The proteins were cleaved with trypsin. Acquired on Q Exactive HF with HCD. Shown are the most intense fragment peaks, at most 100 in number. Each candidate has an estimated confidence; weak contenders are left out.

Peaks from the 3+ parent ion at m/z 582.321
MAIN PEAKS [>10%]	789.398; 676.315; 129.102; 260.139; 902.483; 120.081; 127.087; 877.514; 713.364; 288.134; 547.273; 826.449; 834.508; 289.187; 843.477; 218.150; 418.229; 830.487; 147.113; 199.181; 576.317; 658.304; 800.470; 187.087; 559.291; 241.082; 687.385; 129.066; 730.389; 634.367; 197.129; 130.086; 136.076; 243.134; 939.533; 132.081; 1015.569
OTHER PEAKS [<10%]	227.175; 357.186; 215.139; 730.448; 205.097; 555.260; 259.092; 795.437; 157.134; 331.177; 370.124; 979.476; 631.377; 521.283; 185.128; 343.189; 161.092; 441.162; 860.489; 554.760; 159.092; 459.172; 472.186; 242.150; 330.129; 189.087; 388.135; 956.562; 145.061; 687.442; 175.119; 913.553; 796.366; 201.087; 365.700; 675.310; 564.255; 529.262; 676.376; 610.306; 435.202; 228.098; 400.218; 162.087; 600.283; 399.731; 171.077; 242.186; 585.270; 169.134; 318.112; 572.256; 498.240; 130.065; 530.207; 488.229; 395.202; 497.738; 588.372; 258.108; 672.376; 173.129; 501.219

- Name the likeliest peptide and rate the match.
  IKDAMK[Carbamyl]LLIEEEAAK
Certainty: very likely, 90%

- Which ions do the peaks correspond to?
  129.102 (y1-H2O) | 130.086 (y1-NH3) | 147.113 (y1) | 199.181 (int(LL-CO)) | 201.087 (int(EA)) | 215.139 (int(IE-CO)) | 218.150 (y2) | 227.175 (int(LL)) | 241.082 (int(EE-H2O)) | 242.186 (b2) | 243.134 (int(IE)) | 259.092 (int(EE)) | 289.187 (y3) | 318.112 (int(DAM)) | 330.129 (int(EEA)) | 357.186 (b6-NH3++) | 365.700 (b6++) | 370.124 (int(EEE-H2O)) | 388.135 (int(EEE)) | 395.202 (y7++) | 400.218 (y4-H2O) | 418.229 (y4) | 459.172 (int(EEEA)) | 501.219 (int(IEEE)) | 529.262 (y5-H2O) | 547.273 (y5) | 559.291 (b5) | 576.317 (parent-H2O+++) | 658.304 (y6-H2O) | 676.315 (y6) | 713.364 (b6-NH3) | 730.389 (b6) | 789.398 (y7) | 826.449 (b7-NH3) | 843.477 (b7) | 902.483 (y8) | 939.533 (b8-NH3) | 956.562 (b8) | 1015.569 (y9)

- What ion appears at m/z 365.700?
  That peak, m/z 365.700, is b6++: the first 6 residues (IKDAMK), charge 2+.

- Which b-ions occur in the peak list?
  b2, b5, b6, b7 and b8.

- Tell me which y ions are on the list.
  y1, y2, y3, y4, y5, y6, y7, y8 and y9.